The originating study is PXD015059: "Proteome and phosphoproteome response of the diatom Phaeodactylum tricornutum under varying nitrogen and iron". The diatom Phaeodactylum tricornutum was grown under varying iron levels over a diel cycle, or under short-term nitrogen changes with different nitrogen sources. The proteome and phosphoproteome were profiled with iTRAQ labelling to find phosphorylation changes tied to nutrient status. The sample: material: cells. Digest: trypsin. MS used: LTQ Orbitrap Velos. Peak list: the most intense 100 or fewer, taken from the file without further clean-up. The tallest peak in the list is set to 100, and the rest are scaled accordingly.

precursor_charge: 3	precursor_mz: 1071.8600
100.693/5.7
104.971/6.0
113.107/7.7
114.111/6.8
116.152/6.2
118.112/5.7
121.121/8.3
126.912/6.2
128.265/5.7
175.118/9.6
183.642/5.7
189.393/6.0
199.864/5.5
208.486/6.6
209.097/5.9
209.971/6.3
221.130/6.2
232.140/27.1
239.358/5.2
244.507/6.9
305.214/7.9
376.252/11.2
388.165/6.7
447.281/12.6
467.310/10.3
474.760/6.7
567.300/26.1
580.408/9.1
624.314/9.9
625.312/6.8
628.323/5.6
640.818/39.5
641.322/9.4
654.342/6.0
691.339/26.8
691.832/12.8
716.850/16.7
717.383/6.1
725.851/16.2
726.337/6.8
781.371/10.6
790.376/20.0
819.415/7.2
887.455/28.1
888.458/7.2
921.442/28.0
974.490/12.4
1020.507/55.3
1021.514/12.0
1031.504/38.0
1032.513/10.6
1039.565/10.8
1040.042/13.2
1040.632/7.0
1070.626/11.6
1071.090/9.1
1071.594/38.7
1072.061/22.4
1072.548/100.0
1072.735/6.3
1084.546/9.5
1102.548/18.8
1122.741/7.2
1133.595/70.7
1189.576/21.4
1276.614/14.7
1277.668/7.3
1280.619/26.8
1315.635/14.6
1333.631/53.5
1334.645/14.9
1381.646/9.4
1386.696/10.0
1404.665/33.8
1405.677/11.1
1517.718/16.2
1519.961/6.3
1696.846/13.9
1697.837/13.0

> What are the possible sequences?
#1 (itraq8)-DIDTGDVLM(ox)TSEVLAGSSAGSPQTTLDGR, 99%

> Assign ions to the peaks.
1133.595 (b8) | 1020.507 (b7) | 1333.631 (y14) | 1031.504 (y10) | 1404.665 (y15) | 887.455 (y8) | 921.442 (b6) | 232.140 (y2) | 1280.619 (b9) | 1189.576 (y12) | 1102.548 (y11) | 1334.645 (y14 isotope) | 1276.614 (y13) | 1315.635 (y14-18) | 974.490 (y9) | 1021.514 (b7 isotope) | 1405.677 (y15 isotope) | 1032.513 (y10 isotope) | 175.118 (y1) | 1084.546 (y11-18) | 121.121 (reporter) | 305.214 (intact tag) | 113.107 (reporter) | 888.458 (y8 isotope) | 114.111 (reporter) | 118.112 (reporter)

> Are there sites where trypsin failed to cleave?
Count: 0.

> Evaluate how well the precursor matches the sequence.
Theory gives m/z 1071.8627; the error is then -2.5 ppm.

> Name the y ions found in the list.
y1, y2, y8, y9, y10, y11, y12, y13, y14 and y15.